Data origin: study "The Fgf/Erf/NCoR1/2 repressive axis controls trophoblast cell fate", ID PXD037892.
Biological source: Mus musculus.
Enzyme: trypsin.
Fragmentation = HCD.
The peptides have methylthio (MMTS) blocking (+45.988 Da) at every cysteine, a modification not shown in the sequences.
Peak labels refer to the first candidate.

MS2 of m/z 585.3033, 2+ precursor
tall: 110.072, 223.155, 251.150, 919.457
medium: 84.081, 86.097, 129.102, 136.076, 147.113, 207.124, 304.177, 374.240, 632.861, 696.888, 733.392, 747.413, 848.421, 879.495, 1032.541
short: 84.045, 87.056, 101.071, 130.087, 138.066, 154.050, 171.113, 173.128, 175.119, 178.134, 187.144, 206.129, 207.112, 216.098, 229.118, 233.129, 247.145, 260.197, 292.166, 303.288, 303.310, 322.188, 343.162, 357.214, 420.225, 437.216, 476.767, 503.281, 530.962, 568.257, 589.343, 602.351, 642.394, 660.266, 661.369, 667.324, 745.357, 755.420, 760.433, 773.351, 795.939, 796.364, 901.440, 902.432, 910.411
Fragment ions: 147.113: y1+ +K; 260.197: y2+ +L; 374.240: y3+ +N; 503.281: y4+ +E; 602.351: y5+ +V; 733.392: y6+ +M; 848.421: y7+ +N[Deamidated]; 919.457: y8+ +A; 1032.541: y9+ +I; 251.150: b2+ +HI; 322.188: b3+ +A; 437.216: b4+ +N[Deamidated]; 568.257: b5+ +M; 667.324: b6+ +V; 796.364: b7+ +E; 910.411: b8+ +N; 129.102: y1-H2O+; 130.087: y1-NH3+; 357.214: y3-NH3+; 901.440: y8-H2O+; 902.432: y8-NH3+; 304.177: b3-H2O+; 223.155: a2+; 229.118: internal VE; 343.162: internal VEN; 84.045: imm E-H2O; 84.081: imm K-NH3; 86.097: imm L/I; 87.056: imm N; 110.072: imm H
Peptide call: HIAN[Deamidated]MVENLK
ID confidence: almost certain, 99%
Molecular formula: C50H84N14O16S
Calculated monoisotopic mass: 1168.5910 Da
Mass error: +0.9 ppm
Explained intensity: 70%
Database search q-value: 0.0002
Protein's organism: Mus musculus
Residues whose order the peaks leave open: none